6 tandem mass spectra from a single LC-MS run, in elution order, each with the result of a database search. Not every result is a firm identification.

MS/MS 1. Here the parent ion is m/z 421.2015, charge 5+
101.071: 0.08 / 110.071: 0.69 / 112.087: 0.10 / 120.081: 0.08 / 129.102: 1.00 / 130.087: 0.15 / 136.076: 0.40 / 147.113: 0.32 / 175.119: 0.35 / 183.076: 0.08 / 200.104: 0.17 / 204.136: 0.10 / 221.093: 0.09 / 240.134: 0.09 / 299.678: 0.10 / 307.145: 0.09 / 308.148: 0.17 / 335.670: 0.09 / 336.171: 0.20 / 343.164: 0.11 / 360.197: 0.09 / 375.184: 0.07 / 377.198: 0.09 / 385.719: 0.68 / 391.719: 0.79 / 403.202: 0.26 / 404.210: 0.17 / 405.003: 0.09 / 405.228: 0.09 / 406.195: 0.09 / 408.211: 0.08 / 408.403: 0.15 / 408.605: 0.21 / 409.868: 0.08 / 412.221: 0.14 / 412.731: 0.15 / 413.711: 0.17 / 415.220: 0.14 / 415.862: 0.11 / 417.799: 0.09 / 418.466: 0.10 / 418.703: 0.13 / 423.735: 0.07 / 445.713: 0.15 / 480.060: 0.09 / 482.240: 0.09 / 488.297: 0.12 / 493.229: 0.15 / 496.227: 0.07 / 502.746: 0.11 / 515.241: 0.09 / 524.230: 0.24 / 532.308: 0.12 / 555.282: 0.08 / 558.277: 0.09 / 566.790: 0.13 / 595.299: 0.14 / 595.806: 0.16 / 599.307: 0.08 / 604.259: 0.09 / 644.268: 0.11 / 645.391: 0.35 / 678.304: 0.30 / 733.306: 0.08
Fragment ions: {"110.071": "H immonium", "112.087": "R-NH3 immonium", "120.081": "F immonium", "175.119": "y1", "343.164": "y8 3+", "375.184": "b6 2+", "408.211": "b3", "408.403": "precursor-CH4SO 5+", "408.605": "precursor-CH4SO 5+ isotope", "413.711": "y7-CH4SO 2+", "417.799": "precursor-NH3 5+", "418.703": "b7 2+", "445.713": "y7 2+", "502.746": "b9 2+", "555.282": "b4"}
Proposed peptide: RHNFHGSPAAHGSM[Oxidation]MHRR
Assignment confidence: toss-up, 45%
Close rivals: RHNFHGSPAAHGSMM[Oxidation]HRR (toss-up, 45%)
Too few site-determining ions to place the modification firmly.
Source protein: Large ribosomal subunit protein uL3 (rplC, B2UMU0)

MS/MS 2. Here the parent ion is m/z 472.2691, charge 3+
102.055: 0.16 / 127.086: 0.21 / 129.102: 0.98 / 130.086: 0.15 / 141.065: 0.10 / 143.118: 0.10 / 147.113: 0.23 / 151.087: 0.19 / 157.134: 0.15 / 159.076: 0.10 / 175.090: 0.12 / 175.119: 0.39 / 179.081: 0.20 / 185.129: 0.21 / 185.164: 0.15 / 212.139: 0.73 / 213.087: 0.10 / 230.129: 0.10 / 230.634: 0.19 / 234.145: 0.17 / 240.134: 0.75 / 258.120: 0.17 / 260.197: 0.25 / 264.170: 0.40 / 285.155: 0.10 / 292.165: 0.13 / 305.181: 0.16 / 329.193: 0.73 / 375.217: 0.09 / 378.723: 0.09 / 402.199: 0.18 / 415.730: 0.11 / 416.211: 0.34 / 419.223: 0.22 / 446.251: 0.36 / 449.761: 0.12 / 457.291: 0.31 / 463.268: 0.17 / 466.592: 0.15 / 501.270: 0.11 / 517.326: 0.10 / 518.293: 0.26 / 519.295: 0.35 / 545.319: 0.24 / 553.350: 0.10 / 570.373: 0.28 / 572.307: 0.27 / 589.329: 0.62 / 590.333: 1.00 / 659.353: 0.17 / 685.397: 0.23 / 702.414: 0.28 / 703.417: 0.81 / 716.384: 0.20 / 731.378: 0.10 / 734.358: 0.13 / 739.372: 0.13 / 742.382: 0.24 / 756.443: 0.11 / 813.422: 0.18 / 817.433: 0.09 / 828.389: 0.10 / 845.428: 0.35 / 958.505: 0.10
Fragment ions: {"175.119": "y1", "457.291": "b4", "466.592": "precursor-NH3 3+", "572.307": "b5", "685.397": "b6", "958.505": "y8"}
Proposed peptide: KRTADILDMVPR
Assignment confidence: very likely, 90%
Source protein: Glycosyl transferase family 2 (CXU09_10205, A0AAP8NJZ1)

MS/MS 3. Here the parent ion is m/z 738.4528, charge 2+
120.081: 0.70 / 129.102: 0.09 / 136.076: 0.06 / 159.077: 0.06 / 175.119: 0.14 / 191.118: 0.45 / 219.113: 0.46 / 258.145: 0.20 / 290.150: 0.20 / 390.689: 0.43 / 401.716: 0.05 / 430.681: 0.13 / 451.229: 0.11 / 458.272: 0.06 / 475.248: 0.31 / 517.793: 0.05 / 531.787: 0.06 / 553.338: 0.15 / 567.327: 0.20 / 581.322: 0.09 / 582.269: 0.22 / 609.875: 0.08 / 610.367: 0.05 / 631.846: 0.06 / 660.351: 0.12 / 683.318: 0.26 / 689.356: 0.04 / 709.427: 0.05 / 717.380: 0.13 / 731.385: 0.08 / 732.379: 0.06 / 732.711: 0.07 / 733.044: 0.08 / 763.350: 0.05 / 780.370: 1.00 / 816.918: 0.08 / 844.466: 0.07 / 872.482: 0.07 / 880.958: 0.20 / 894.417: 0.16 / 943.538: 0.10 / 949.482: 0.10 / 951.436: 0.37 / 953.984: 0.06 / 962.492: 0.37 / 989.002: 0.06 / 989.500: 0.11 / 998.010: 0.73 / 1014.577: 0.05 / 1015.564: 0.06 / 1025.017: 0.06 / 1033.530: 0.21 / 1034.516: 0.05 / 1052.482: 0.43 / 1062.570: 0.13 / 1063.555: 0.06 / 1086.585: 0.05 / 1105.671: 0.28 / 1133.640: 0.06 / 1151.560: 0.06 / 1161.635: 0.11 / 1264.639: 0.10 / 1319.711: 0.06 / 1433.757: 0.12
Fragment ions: {"129.102": "y1-H2O", "159.077": "b2", "258.145": "b3", "553.338": "y9 2+", "609.875": "y10 2+", "1105.671": "y9"}
Proposed peptide: SAVLPILHEIQKK
Assignment confidence: very likely, 90%
Source protein: NADH dehydrogenase (Ubiquinone) 24 kDa subunit (Amuc_1613, B2ULY9)
Probable co-eluting peptide: FAAYKRPDLVTGNPTMFER/3 at m/z 738.38, with y1 175.119, b2 219.113, b3 290.150, y3 451.229, y4 582.269, y5 683.318, y6 780.370, y7 894.417, b8 949.482, y8 951.436, y9 1052.482, b9 1062.570, b10 1161.635, y11 1264.639, b12 1319.711, b13 1433.757

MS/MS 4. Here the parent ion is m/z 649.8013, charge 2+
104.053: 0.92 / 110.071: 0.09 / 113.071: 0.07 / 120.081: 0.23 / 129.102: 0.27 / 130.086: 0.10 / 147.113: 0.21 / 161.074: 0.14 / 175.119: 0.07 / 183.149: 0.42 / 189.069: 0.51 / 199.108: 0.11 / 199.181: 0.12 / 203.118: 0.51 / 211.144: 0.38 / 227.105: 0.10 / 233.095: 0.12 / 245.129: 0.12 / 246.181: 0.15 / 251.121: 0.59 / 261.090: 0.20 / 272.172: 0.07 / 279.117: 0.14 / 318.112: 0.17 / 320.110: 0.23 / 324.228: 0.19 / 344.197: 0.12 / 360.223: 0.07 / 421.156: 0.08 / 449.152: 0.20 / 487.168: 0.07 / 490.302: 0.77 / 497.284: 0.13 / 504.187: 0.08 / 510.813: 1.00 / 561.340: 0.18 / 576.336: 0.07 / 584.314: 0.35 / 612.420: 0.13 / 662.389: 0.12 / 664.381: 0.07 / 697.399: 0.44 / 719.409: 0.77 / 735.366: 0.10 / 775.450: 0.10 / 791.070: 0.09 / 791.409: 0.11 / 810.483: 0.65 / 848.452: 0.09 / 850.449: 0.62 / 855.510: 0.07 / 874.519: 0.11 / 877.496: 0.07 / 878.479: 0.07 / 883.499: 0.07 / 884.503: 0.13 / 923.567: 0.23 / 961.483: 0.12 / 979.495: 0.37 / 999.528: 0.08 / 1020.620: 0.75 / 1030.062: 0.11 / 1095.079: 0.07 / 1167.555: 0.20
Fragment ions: {"104.053": "M immonium", "120.081": "F immonium", "129.102": "y1-H2O", "130.086": "y1-NH3", "147.113": "y1", "161.074": "a2", "189.069": "b2", "246.181": "y2", "318.112": "internal GME", "320.110": "b3", "344.197": "internal PFV", "421.156": "a4", "449.152": "b4", "490.302": "y4", "561.340": "y5", "662.389": "y6", "719.409": "y7", "850.449": "y8", "961.483": "y9-H2O", "979.495": "y9", "1167.555": "y11"}
Proposed peptide: MGMEMGTAPFVK
Assignment confidence: near certain, 99%
Source protein: Glycosyl transferase family 51 (Amuc_2122, B2UPQ3)
Probable co-eluting peptide: FMPLLLSHNVK/2 at m/z 649.87, with b2 279.117, y3 360.223, y4 497.284, y5 584.314, y6 697.399, y7 810.483, y8 923.567, y9 1020.620

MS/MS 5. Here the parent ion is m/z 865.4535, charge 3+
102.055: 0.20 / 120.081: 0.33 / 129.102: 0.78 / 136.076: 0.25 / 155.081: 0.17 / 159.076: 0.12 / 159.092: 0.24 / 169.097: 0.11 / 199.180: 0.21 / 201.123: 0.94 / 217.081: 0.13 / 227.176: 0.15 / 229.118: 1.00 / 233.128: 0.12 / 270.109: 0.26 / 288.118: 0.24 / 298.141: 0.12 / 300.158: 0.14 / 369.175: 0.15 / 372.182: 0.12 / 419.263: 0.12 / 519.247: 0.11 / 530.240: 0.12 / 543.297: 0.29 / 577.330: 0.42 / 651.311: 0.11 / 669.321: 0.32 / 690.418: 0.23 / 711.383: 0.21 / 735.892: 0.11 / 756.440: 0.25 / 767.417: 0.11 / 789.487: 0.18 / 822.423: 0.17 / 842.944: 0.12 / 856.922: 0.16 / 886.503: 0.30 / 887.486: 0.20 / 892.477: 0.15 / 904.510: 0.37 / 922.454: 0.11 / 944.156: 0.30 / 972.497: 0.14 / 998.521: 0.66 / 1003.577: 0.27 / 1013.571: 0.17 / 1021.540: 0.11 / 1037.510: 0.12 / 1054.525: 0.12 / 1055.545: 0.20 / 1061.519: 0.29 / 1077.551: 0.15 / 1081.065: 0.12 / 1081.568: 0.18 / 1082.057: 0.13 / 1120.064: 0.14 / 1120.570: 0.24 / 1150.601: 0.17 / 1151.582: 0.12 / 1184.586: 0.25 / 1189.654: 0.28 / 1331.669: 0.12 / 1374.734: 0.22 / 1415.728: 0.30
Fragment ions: {"102.055": "E immonium", "199.180": "a2", "227.176": "b2", "735.892": "y12 2+", "842.944": "y14 2+", "892.477": "y15 2+", "998.521": "y17 2+", "1055.545": "y18 2+", "1120.064": "y19 2+", "1120.570": "y19 2+ isotope", "1151.582": "b20-NH3 2+", "1184.586": "y20 2+"}
Proposed peptide: ILEENPDVVDEEELRSLLQPTR
Assignment confidence: very likely, 90%
Source protein: Phosphoribosylformylglycinamidine cyclo-ligase (Amuc_0457, B2UNI3)
Probable co-eluting peptide: VEASELPAEGAKDPGVDLFSAGQWVDVIGTSKGK/4 at m/z 865.19, with b2 229.118, b3 300.158, y4 419.263, y6 577.330, y7 690.418, y8 789.487, y9 904.510, y10 1003.577, y11 1189.654, y13 1374.734

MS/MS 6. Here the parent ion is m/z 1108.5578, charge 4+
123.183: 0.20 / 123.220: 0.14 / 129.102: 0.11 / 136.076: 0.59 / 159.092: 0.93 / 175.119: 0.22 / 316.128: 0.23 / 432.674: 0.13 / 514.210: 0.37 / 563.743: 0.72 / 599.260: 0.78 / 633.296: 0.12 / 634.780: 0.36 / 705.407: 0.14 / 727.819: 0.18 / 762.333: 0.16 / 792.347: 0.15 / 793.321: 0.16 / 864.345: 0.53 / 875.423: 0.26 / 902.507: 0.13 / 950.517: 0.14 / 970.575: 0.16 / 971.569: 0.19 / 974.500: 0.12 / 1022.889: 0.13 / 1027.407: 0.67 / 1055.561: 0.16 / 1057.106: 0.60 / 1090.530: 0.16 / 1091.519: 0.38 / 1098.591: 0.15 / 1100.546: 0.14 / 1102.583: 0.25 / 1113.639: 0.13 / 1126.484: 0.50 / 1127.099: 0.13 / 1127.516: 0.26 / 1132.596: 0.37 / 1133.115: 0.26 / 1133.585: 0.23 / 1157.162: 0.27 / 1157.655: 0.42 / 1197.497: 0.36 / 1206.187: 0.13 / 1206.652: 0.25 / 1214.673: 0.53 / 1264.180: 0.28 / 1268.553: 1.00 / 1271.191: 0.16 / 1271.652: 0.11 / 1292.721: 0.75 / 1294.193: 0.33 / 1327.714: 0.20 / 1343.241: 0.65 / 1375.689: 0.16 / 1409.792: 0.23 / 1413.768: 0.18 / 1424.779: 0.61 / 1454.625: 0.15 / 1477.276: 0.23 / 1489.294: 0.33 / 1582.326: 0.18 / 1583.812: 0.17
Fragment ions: {"136.076": "Y immonium", "159.092": "W immonium", "175.119": "y1", "316.128": "internal WE", "432.674": "b7 2+", "514.210": "b8 2+", "563.743": "b9 2+", "599.260": "b10 2+", "634.780": "b11 2+", "705.407": "y12 2+", "727.819": "b12 2+", "792.347": "b13 2+", "793.321": "b6", "864.345": "b7", "902.507": "y15 2+", "950.517": "y16-NH3 2+", "1027.407": "b8", "1057.106": "y18 2+", "1098.591": "y9", "1102.583": "y29 3+", "1113.639": "y19 2+", "1126.484": "b9", "1157.162": "y20 2+", "1157.655": "y20 2+ isotope", "1197.497": "b10", "1214.673": "y21 2+", "1264.180": "y22 2+", "1268.553": "b11", "1292.721": "y23 2+", "1343.241": "y24 2+", "1409.792": "y12", "1424.779": "y25 2+", "1454.625": "b12", "1489.294": "y26 2+", "1582.326": "y27 2+"}
Proposed peptide: RNDDEYAYVAAWEYTGVDSLPVLHKEPLTFENVHLAIR
Assignment confidence: near certain, 98%
Source protein: succinate dehydrogenase (Amuc_0985, B2UQS9)

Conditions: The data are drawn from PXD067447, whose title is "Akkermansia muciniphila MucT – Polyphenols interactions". Sampled organism(s): Akkermansia muciniphila ATCC BAA-835. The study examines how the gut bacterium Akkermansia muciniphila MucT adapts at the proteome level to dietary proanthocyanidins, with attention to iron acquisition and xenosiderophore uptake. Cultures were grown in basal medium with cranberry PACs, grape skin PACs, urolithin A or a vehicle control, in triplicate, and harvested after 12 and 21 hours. Experimental condition: strain: MucT (ATCC BAA-835); material: cells; medium: basal medium; treatment: vehicle control; time: 21 h. Digestion enzyme: trypsin. Setup: Orbitrap Exploris 480, HCD.